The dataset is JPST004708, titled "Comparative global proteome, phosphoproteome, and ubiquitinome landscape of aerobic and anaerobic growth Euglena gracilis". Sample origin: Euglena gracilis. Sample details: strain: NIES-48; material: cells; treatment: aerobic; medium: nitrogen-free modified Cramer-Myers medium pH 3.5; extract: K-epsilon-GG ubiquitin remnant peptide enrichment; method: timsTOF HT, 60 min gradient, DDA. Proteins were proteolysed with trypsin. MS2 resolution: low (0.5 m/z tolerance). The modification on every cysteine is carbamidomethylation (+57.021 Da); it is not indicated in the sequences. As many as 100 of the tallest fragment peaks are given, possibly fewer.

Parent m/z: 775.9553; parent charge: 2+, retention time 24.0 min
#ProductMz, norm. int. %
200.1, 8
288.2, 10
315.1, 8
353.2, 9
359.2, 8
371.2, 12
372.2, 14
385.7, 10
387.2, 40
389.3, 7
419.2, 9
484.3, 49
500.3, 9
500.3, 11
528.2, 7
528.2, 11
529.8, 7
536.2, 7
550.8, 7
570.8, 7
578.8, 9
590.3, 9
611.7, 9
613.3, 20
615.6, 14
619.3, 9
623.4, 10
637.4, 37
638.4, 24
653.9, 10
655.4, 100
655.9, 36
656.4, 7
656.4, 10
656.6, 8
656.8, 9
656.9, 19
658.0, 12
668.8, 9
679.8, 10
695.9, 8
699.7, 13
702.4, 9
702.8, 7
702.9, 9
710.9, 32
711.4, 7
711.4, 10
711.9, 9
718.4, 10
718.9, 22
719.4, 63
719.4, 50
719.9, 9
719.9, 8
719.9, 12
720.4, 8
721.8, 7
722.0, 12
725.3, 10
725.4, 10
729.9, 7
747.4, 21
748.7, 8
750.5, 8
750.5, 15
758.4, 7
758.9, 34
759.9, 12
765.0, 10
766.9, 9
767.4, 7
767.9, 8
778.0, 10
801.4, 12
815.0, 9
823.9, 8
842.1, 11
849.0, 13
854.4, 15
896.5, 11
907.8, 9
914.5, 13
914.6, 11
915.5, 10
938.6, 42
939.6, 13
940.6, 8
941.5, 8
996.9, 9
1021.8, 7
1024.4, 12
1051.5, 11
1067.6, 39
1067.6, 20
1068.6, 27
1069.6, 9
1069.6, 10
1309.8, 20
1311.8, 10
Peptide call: NIQKESTLHLVLR
Assignment confidence: very strong
Modified residues: none
Elemental formula: C68H119N21O20
Precursor error: +1.3 ppm
Protein: Ubiquitin-ribosomal protein eL40 fusion protein (A0A7L5NVQ0)
Residues: 60-72
Ion assignments:
mz,ion
200.1,a2
288.2,y2
387.2,y3
484.3,b4
500.3,y4
613.3,b5
619.3,y5-H2O
637.4,y5
719.4,y12++
750.5,y6
766.9,p-H2O++
801.4,b7
896.5,b8-H2O
914.5,b8
938.6,y8
939.6,y8 13C
1051.5,b9
1067.6,y9